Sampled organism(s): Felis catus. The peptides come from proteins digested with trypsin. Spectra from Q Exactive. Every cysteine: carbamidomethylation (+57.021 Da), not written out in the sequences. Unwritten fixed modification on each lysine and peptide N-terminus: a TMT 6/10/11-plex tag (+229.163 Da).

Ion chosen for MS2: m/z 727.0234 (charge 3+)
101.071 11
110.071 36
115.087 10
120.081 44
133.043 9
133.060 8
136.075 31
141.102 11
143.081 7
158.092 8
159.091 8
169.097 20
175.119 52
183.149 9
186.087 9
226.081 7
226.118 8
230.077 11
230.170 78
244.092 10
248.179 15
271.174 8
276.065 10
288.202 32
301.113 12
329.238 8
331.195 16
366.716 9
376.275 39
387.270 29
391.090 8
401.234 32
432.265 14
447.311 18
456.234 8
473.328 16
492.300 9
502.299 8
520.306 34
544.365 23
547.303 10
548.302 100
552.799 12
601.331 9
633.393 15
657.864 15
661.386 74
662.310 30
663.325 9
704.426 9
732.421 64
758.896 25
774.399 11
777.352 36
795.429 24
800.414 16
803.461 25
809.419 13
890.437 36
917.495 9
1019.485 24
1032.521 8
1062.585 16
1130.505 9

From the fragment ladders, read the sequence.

Precursor record: m/z 727.0234 | charge 3+ | neutral mass 2178.048 Da.

Reading the y ions from the C-terminus, with water plus a proton (19.018) as the start:
y1 175.119: +156.101 = R
y2 288.202: +113.083 = L/I
y3 387.270: +99.068 = V
y4 502.299: +115.029 = D
y6 777.352: +275.053 = a gap that fits C(+57.02) + D (order open)
y7 890.437: +113.085 = L/I
y8 1019.485: +129.048 = E
From the final y ion to the full peptide (MH+): 1159.57 = residues left unassigned

The b ladder begins at 1.007 (a proton) and is read from the N-terminus:
b2 401.234: +400.227 = a gap that fits G + N, after taking off the terminal +229.16 (order open)
b3 548.302: +147.068 = F
b4 661.386: +113.084 = L/I
b5 732.421: +71.035 = A
b6 803.461: +71.040 = A
b7 917.495: +114.034 = N
b8 1032.521: +115.026 = D

The complement of y 1019.485 lies 128.06 from b 1032.521: Q

Sequence with mass gaps: <gap 400.227>FLAANDQEL<gap 275.053>DVLR. L stands for leucine or isoleucine, which have the same mass.

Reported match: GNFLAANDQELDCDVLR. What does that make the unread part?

[TMT6plex]-GN accounts for the 400.227 gap (calc. 400.227).
DC[Carbamidomethyl] accounts for the 275.053 gap (calc. 275.058).
Peptide mass: 2178.058 Da (calculated).

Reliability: 99%
Ions assigned:
ion	m/z
imm Q	101.07
int AA-CO	115.09
imm F	120.08
imm C(cam)	133.04
int AA	143.08
y1-NH3	158.09
y1	175.12
int AN	186.09
int ND	230.08
intact tag	230.17
int DQ	244.09
y2-NH3	271.17
int DC	276.07
y2	288.20
int AND	301.11
y3	387.27
int DCD	391.09
b2	401.23
y4	502.30
a3	520.31
b3	548.30
a4	633.39
b4	661.39
a5	704.43
b5	732.42
y6	777.35
b6	803.46
y7	890.44
b7	917.50
y8	1019.49
b8	1032.52
y9-NH3	1130.51